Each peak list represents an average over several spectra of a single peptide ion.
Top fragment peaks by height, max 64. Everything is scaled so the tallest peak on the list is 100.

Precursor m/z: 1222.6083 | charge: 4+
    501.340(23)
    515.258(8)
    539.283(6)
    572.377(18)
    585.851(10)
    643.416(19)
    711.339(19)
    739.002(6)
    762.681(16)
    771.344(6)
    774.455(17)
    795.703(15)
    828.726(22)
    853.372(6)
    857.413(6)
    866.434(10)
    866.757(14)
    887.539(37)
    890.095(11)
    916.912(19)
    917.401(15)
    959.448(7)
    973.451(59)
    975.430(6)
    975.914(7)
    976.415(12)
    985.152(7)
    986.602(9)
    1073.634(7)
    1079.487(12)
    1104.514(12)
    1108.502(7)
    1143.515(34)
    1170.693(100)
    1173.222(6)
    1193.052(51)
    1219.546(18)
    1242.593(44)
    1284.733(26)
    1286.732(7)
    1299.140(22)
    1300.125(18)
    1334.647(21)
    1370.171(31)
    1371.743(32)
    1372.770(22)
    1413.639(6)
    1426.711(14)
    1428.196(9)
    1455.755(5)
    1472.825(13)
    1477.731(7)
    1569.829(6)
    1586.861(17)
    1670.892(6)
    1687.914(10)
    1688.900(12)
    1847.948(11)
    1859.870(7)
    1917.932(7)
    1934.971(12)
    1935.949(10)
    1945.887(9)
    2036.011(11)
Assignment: DRQPVDYVMN(+0.98)GHQYQLPDGAVVIAAITSC(+57.02)TNTSNPSVLMAAGLLAK
Certainty: confident, 99%
Could also be: none
Mods: deamidation on N10 and carbamidomethylation on C29 | Elemental formula: C211H340N58O69S3 | Share of listed intensity explained: 78% | From protein: Aconitate hydratase A (acnA, P25516) | Position in protein: 407-452 | Protein's organism: Escherichia coli | Order not fixed by the main ion series: D1-D6, Y7-M9, G11-H12, Y14-Q15, P17-D18, T32-S33, G42-K46
Peak annotations: y5 = 501.340 | y6 = 572.377 | y7 = 643.416 | y8 = 774.455 | y9 = 887.539 | y10 = 986.602 | y11 = 1073.634 | y12 = 1170.693 | y12^2+ = 585.851 | y13 = 1284.733 | y15 = 1472.825 | y16 = 1586.861 | y17 = 1687.914 | y18 = 1847.948 | y19 = 1934.971 | y20 = 2036.011 | b6 = 711.339 | b9 = 1104.514 | b10 = 1219.546 | b12 = 1413.639 | b13^2+ = 771.344 | b15^2+ = 916.912 | b16 = 1945.887 | b18^2+ = 1079.487 | b19^3+ = 739.002 | b20^2+ = 1143.515 | b20^3+ = 762.681 | b21^2+ = 1193.052 | b21^3+ = 795.703 | b22^2+ = 1242.593 | b22^3+ = 828.726 | b23^2+ = 1299.140 | b23^3+ = 866.434 | b24^2+ = 1334.647 | b24^3+ = 890.095 | b25^2+ = 1370.171 | b26^2+ = 1426.711 | b27^3+ = 985.152 | y16-NH3 = 1569.829 | y17-NH3 = 1670.892 | y19-NH3 = 1917.932 | internal-PDGAVV = 539.283 | b23^3+ M+1 = 866.757 | b15^2+ M+1 = 917.401 | y17 M+1 = 1688.900 | y19 M+1 = 1935.949

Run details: In terms of species, the sample is from Escherichia coli. Fragmentation was done with HCD.